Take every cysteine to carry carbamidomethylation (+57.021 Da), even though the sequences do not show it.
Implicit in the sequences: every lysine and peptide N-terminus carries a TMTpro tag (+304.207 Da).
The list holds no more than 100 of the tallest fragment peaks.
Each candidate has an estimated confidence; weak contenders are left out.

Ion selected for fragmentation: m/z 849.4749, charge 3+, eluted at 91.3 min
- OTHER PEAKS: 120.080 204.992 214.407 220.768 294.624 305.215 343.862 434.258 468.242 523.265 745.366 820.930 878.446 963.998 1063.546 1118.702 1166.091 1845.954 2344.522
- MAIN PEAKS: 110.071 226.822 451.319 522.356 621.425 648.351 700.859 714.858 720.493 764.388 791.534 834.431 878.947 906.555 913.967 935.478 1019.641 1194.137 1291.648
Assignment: EVDWTQLDHVIDAVVAK
Certainty: high, 99%
Chemical formula: C103[13C]14H186N24[15N]4O34
Theoretical neutral mass: 2545.4037 Da
Error: -0.3 ppm
Assigned peaks: 110.071 = immonium H | 305.215 = whole tag | 434.258 = b1 | 451.319 = y1 | 522.356 = y2 | 621.425 = y3 | 648.351 = b3 | 714.858 = b9++ | 720.493 = y4 | 764.388 = b10++ | 791.534 = y5 | 820.930 = b11++ | 834.431 = b4 | 878.446 = b12++ | 906.555 = y6 | 913.967 = b13++ | 935.478 = b5 | 1019.641 = y7 | 1063.546 = b6 | 1118.702 = y8 | 1291.648 = b8

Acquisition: enzyme=trypsin. Instrument for these spectra: Orbitrap Fusion Lumos.